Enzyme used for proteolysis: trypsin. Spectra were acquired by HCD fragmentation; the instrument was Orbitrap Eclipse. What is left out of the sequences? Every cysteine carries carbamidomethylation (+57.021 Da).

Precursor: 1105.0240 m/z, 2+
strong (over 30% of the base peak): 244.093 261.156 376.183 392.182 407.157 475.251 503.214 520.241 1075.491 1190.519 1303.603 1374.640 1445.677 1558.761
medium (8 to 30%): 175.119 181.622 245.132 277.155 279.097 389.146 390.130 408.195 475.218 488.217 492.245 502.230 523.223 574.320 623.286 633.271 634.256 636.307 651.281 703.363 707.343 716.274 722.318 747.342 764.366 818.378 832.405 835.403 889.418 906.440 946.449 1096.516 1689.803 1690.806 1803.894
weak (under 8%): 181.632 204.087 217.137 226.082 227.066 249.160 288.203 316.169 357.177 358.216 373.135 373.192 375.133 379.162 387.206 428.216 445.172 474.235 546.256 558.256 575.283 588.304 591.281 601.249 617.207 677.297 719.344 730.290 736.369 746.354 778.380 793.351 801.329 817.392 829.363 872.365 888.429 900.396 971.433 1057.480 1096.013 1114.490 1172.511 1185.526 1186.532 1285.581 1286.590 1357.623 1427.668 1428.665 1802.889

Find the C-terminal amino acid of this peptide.
Lysine, i.e. K.

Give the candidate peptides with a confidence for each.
{"QDYLMLAALDENEEVVDGGK": 0.99}

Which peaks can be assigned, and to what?
261.156,y_3
376.183,y_4
475.251,y_5
574.320,y_6
703.363,y_7
832.405,y_8
946.449,y_9
1075.491,y_10
1190.519,y_11
1303.603,y_12
1374.640,y_13
1445.677,y_14
1558.761,y_15
1689.803,y_16
1802.889,y_17
244.093,b_2
407.157,b_3
520.241,b_4
651.281,b_5
764.366,b_6
835.403,b_7
906.440,b_8
1057.480,y_10-H2O
1172.511,y_11-H2O
1285.581,y_12-H2O
1357.623,y_13-NH3
1427.668,y_14-H2O
226.082,b_2-H2O
227.066,b_2-NH3
389.146,b_3-H2O
390.130,b_3-NH3
502.230,b_4-H2O
503.214,b_4-NH3
633.271,b_5-H2O
634.256,b_5-NH3
746.354,b_6-H2O
747.342,b_6-NH3
817.392,b_7-H2O
818.378,b_7-NH3
888.429,b_8-H2O
889.418,b_8-NH3
379.162,a_3
492.245,a_4
623.286,a_5
736.369,a_6
1096.013,prec-H2O(2+)
1096.516,prec-NH3(2+)
217.137,int LM-CO
245.132,int LM
249.160,int YL-CO
277.155,int YL
279.097,int DY
316.169,int MLA
358.216,int LML
373.135,int ENE
387.206,int MLAA
392.182,int DYL
408.195,int YLM
523.223,int DYLM
1286.590,y_12-H2O+i
1428.665,y_14-H2O+i
1690.806,y_16+i
1803.894,y_17+i

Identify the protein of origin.
CCAAT/enhancer-binding protein zeta (Cebpz, G3HX93), residues 53 to 72.

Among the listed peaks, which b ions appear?
b2, b3, b4, b5, b6, b7 and b8.